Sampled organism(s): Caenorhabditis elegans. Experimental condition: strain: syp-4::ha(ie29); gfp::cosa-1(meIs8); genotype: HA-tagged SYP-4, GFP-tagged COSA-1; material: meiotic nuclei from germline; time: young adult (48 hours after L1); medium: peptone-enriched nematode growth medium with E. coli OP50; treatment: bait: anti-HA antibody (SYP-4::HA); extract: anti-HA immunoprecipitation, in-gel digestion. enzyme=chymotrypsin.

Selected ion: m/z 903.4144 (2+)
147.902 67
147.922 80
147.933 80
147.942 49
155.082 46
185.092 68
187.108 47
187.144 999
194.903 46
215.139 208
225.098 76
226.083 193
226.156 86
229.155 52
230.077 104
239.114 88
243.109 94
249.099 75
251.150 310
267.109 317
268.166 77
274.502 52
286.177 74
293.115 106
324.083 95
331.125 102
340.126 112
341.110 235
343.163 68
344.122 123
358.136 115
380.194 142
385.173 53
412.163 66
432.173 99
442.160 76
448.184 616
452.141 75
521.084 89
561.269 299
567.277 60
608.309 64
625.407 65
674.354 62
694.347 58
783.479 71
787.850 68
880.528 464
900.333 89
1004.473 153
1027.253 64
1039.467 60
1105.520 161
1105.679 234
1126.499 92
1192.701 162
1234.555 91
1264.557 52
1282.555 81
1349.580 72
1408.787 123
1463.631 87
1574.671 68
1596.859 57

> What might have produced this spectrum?
TLQNDETTNDILHEY (secure, 99%)

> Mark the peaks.
- a(2), 187.14
- b(2), 215.14
- y(2)-H2O, 293.12
- int TND, 331.13
- int NDI, 343.16
- int QND, 358.14
- int LHE, 380.19
- int TTND, 432.17
- y(3), 448.18
- y(4), 561.27
- y(5), 674.35
- y(8), 1004.47
- y(9), 1105.52
- y(10), 1234.56
- y(11), 1349.58
- y(12), 1463.63
- y(13)-NH3, 1574.67

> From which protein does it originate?
Vesicle transport protein USE1 (Y110A7A.11, Q9N598), residues 46 to 60.

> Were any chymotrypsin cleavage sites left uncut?
The sequence shows 2: after L2 and L12.

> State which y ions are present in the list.
y3, y4, y5, y8, y9, y10, y11 and y12.